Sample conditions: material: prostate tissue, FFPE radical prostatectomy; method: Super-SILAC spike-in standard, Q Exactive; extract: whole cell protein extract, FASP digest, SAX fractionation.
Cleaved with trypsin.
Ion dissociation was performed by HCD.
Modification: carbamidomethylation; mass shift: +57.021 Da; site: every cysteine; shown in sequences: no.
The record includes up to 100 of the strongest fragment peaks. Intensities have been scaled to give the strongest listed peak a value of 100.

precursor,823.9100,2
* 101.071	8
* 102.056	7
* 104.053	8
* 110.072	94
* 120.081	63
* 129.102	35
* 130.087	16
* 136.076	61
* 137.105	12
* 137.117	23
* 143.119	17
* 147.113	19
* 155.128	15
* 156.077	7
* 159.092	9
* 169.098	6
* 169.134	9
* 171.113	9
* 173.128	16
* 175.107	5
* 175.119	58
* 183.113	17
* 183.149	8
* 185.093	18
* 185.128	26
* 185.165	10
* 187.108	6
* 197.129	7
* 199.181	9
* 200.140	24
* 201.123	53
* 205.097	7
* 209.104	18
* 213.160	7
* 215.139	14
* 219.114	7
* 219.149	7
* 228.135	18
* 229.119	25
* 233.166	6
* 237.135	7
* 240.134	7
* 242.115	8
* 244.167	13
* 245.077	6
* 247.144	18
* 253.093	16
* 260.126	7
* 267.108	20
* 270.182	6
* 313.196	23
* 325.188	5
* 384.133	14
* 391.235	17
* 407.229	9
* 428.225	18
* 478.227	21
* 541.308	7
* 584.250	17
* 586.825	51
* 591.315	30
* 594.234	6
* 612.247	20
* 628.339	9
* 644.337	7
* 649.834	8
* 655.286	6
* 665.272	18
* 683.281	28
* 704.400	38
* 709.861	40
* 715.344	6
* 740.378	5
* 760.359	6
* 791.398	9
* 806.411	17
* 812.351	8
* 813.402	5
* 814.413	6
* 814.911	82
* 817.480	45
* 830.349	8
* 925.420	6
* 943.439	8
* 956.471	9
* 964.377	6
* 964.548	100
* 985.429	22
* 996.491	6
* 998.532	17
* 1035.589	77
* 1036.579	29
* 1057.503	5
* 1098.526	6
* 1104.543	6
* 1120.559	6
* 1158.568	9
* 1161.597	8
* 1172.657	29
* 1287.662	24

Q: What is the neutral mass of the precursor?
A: Take the m/z, subtract 1.00728, multiply what remains by 2, and you get 1645.805 Da.

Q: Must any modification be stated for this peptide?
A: Yes: deamidation on Q1.

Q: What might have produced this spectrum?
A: Q(+0.98)VMDHAFLLLSSER
How sure: 0.99

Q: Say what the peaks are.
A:
175.119	y1 +R
478.227	y4 +SSE
591.315	y5 +L
704.400	y6 +L
817.480	y7 +L
964.548	y8 +F
1035.589	y9 +A
1172.657	y10 +H
586.825	y10++
1287.662	y11 +D
644.337	y11++
709.861	y12++ +M
229.119	b2 +Q(+0.98)V
612.247	b5 +MDH
683.281	b6 +A
830.349	b7 +F
943.439	b8 +L
594.234	b5-H2O
665.272	b6-H2O
812.351	b7-H2O
925.420	b8-H2O
102.056	a1
201.123	a2
584.250	a5
655.286	a6
814.911	p-H2O++
209.104	internal HA
219.114	internal AF
253.093	internal DH
384.133	internal MDH
104.053	Imm-M
110.072	Imm-H
120.081	Imm-F

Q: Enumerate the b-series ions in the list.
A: b2, b5, b6, b7 and b8.

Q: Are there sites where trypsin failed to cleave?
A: No missed cleavages.